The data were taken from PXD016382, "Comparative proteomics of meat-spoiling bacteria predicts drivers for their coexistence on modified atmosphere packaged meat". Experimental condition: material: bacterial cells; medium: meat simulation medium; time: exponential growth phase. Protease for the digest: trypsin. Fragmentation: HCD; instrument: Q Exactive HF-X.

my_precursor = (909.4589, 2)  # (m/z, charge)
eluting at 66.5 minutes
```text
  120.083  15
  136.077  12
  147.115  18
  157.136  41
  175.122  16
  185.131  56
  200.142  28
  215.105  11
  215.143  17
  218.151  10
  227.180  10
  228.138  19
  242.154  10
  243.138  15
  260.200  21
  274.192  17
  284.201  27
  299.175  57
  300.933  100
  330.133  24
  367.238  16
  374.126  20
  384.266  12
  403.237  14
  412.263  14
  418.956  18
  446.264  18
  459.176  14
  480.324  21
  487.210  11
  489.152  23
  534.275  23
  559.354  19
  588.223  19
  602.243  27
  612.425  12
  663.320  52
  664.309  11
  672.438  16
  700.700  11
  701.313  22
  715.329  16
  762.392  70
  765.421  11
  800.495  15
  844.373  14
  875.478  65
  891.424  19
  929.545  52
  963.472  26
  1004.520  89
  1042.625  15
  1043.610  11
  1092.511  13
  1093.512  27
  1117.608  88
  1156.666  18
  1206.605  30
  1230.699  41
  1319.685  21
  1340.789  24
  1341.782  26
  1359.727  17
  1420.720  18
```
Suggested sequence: VDDEELLELVEMEVR
How sure: medium, 70%
Alternatives: VDDEELIELVEMEVR, very low, 30%
Measured neutral mass: 1816.903 Da
Peak assignments under the best match: 175.12 = y1 | 274.19 = y2 | 403.24 = y3 | 534.28 = y4 | 663.32 = y5 | 762.39 = y6 | 875.48 = y7 | 1004.52 = y8 | 1117.61 = y9 | 1230.70 = y10 | 1359.73 = y11 | 215.11 = b2 | 330.13 = b3 | 459.18 = b4 | 588.22 = b5 | 701.31 = b6 | 374.13 = internal DEE | 487.21 = internal DEEL | 489.15 = internal DDEE